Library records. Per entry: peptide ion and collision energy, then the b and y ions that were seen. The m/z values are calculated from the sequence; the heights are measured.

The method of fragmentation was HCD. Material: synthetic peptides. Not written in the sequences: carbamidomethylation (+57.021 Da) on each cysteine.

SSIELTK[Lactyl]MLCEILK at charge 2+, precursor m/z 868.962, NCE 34
147.113 / 81 = y1
175.071 / 29 = b2
260.197 / 60 = y2
288.155 / 71 = b3
373.281 / 28 = y3
417.198 / 100 = b4
502.324 / 49 = y4
530.282 / 15 = b5
631.330 / 10 = b6
831.446 / 12 = b7
962.486 / 14 = b8
1477.728 / 10 = b12

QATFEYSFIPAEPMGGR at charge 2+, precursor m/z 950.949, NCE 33
175.119 / 7 = y1
200.103 / 9 = b2
289.162 / 1 = y3
301.151 / 5 = b3
448.219 / 1 = b4
517.255 / 36 = y5
577.262 / 3 = b5
646.298 / 4 = y6
717.335 / 2 = y7
814.388 / 100 = y8
827.357 / 1 = b7
927.472 / 19 = y9
974.425 / 1 = b8
1074.540 / 17 = y10
1161.572 / 33 = y11
1324.635 / 29 = y12
1453.678 / 14 = y13
1600.746 / 8 = y14
1701.794 / 5 = y15

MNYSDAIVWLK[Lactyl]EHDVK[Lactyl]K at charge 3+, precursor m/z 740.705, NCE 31
147.113 / 23 = y1
246.091 / 100 = b2
347.229 / 37 = y2
349.695 / 2 = y5++
409.154 / 15 = b3
414.217 / 4 = y6++
446.297 / 8 = y3
496.186 / 3 = b4
514.275 / 12 = y7++
561.324 / 11 = y4
570.817 / 7 = y8++
611.213 / 3 = b5
663.856 / 39 = y9++
682.250 / 3 = b6
698.383 / 33 = y5
713.390 / 24 = y10++
769.932 / 19 = y11++
795.334 / 3 = b7
805.451 / 6 = y12++
827.426 / 25 = y6
830.395 / 2 = b13++
862.965 / 17 = y13++
894.403 / 1 = b8
906.481 / 16 = y14++
937.443 / 1 = b15++
988.012 / 32 = y15++
1027.542 / 36 = y7
1045.034 / 7 = y16++
1140.626 / 43 = y8
1326.705 / 66 = y9
1425.774 / 24 = y10
1538.858 / 3 = y11

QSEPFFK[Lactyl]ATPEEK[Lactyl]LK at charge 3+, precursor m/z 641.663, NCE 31
147.113 / 22 = y1
216.098 / 13 = b2
260.197 / 8 = y2
345.140 / 24 = b3
359.703 / 1 = y5++
408.229 / 44 = y6++
442.193 / 10 = b4
458.753 / 9 = y7++
460.313 / 14 = y3
468.727 / 9 = b7++
504.245 / 3 = b8++
589.262 / 8 = b5
589.356 / 15 = y4
594.330 / 3 = y9++
718.398 / 9 = y5
736.330 / 28 = b6
815.451 / 100 = y6
916.499 / 35 = y7
936.446 / 7 = b7
987.536 / 29 = y8
1334.720 / 1 = y10